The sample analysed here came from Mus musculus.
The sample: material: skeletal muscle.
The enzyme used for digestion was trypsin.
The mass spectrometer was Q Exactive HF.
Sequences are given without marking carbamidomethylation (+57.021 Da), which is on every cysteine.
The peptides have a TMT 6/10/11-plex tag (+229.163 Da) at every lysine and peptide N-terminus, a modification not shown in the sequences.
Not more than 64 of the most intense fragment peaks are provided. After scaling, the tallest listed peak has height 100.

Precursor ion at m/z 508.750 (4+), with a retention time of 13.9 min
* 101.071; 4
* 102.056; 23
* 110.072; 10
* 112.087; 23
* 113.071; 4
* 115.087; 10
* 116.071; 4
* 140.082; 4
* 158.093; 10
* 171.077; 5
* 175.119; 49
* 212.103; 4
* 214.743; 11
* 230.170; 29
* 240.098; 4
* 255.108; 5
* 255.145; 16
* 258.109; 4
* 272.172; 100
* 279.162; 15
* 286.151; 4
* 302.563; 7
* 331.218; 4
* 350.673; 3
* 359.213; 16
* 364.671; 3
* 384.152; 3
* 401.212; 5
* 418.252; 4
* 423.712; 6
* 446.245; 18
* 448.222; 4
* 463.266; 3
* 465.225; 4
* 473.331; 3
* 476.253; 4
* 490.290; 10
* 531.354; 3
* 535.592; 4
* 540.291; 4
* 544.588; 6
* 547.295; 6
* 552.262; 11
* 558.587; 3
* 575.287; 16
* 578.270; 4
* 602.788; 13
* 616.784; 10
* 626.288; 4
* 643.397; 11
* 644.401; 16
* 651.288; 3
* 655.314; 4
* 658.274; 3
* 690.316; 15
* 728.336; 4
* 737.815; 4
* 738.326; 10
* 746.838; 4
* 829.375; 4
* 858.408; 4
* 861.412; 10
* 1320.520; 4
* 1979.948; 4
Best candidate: ESEDREQEQDREPR
Confidence: probable, 90%
Other contenders: nothing close
PTMs: only the fixed ones | Explained intensity: 69% | Bond coverage: 11 of 13 | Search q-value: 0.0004 | Source protein: Pre-mRNA-processing factor 40 homolog B (Prpf40b, Q80W14) | Position in protein: 810-823 | Species: Mus musculus | Measured neutral mass: 2030.971 Da | Order not shown by the fragments: E6-Q7, Q9-D10
Peak annotations: imm. Q 101.071, imm. E 102.056, imm. R-NH3 112.087, y1-NH3+ 158.093, y1+ 175.119, cleaved tag 230.170, internal EQ-H2O 240.098, y2-NH3+ 255.145, internal EQ 258.109, y2+ 272.172, y4++ 279.162, internal RE 286.151, a1+ 331.218, b1+ 359.213, y3+ 401.212, a2+ 418.252, b5++ 423.712, b2+ 446.245, y10+++ 448.222, y7++ 465.225, y4-NH3+ 540.291, b11+++ 544.588, a3+ 547.295, b7++ 552.262, y13+++ 558.587, b3+ 575.287, b8++ 616.784, y5-NH3+ 655.314, b4+ 690.316, b10++ 738.326